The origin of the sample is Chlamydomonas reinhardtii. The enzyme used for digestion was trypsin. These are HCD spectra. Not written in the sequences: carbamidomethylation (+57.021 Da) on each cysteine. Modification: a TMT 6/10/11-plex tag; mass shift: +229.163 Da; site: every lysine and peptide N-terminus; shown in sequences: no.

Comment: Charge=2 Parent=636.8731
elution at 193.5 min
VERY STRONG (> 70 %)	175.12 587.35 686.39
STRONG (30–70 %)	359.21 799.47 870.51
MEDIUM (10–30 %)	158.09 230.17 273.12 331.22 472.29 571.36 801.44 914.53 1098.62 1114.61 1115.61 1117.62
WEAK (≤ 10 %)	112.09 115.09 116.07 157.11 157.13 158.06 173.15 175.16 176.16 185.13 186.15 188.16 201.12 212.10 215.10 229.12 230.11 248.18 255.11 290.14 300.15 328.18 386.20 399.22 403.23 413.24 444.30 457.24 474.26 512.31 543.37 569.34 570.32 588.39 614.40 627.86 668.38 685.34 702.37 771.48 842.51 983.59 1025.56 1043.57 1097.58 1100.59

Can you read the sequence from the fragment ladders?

The precursor ion (m/z 636.8731, charge 2+) has a neutral mass of 1271.732 Da.

From a start of water plus a proton (19.018), the y ions read from the C-terminal end:
y1 175.12: +156.10 = R
y2 290.14: +115.02 = D
y3 403.23: +113.09 = L/I
y4 474.26: +71.03 = A
y5 587.35: +113.09 = L/I
y6 702.37: +115.02 = D
y7 801.44: +99.07 = V
y8 914.53: +113.09 = L/I
Remainder from the last y ion to MH+: 358.21 = E with the terminal +229.16

Beginning at a proton (1.007), read the b ions from the N-terminus:
b1 359.21: +358.20 = E with the terminal +229.16
b2 472.29: +113.08 = L/I
b3 571.36: +99.07 = V
b4 686.39: +115.03 = D
b5 799.47: +113.08 = L/I
b6 870.51: +71.04 = A
b7 983.59: +113.08 = L/I
b8 1098.62: +115.03 = D
Between the last b ion and the whole peptide (MH+ - H2O): 156.11 = R

The peptide comes out as EIVDLALDR, calculated mass 1271.729 Da. The mass differences alone cannot distinguish L from I.

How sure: 99%
Fragment ions:
- Imm-R-NH3, 112.09
- y1-H2O+, 157.11
- LA-CO internal, 157.13
- y1-NH3+, 158.09
- y1+, 175.12
- LA internal, 185.13
- DL-CO internal, 201.12
- VD internal, 215.10
- DL internal, 229.12
- whole tag, 230.17
- y2-NH3+, 273.12
- y2+, 290.14
- DLA internal, 300.15
- IVD internal, 328.18
- a1+, 331.22
- b1+, 359.21
- y3-NH3+, 386.20
- VDLA internal, 399.22
- y3+, 403.23
- DLAL internal, 413.24
- a2+, 444.30
- y4-NH3+, 457.24
- b2+, 472.29
- y4+, 474.26
- a3+, 543.37
- y5-H2O+, 569.34
- y5-NH3+, 570.32
- b3+, 571.36
- y5+, 587.35
- precursor-H2O++, 627.86
- b4-H2O+, 668.38
- y6-NH3+, 685.34
- b4+, 686.39
- y6+, 702.37
- a5+, 771.48
- b5+, 799.47
- y7+, 801.44
- a6+, 842.51
- b6+, 870.51
- y8+, 914.53
- b7+, 983.59
- b8+, 1098.62